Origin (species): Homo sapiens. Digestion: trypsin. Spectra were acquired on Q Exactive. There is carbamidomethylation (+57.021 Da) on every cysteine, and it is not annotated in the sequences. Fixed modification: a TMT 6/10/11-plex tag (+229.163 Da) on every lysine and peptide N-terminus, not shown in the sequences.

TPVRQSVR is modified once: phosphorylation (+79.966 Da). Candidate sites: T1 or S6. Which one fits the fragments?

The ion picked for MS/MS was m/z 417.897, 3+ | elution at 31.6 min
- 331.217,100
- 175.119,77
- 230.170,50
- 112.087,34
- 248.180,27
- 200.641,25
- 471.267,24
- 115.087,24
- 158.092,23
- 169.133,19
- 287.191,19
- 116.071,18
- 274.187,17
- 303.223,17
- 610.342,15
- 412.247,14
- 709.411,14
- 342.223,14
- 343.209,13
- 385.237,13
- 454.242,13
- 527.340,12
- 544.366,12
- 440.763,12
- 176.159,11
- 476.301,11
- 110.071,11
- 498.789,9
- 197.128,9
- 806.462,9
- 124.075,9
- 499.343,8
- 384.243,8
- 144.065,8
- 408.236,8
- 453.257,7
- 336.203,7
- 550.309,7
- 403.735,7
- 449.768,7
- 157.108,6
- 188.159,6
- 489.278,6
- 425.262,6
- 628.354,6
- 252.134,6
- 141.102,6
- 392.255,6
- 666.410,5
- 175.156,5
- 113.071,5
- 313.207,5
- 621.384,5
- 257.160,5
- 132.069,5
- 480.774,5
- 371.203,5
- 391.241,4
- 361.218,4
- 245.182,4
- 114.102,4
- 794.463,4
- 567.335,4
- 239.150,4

Ion(s) b1 at 331.217, b4++ at 342.223 and b3 at 527.340: match for S6, no match for T1. The modification is located at S6, i.e. TPVRQS(+79.97)VR.

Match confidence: firm
Fragment assignments: 112.087 Imm-R-NH3, 157.108 y1-H2O, 158.092 y1-NH3, 169.133 internal PV-CO, 175.119 y1, 197.128 internal PV, 230.170 cleaved tag, 257.160 y2-NH3, 274.187 y2, 303.223 a1, 331.217 b1, 342.223 b4++, 343.209 y3-H3PO4, 385.237 parent-H3PO4+++, 412.247 y7-H3PO4++, 440.763 b6-H3PO4++, 471.267 y4-H3PO4, 499.343 a3, 527.340 b3, 666.410 b4-NH3, 794.463 b5-NH3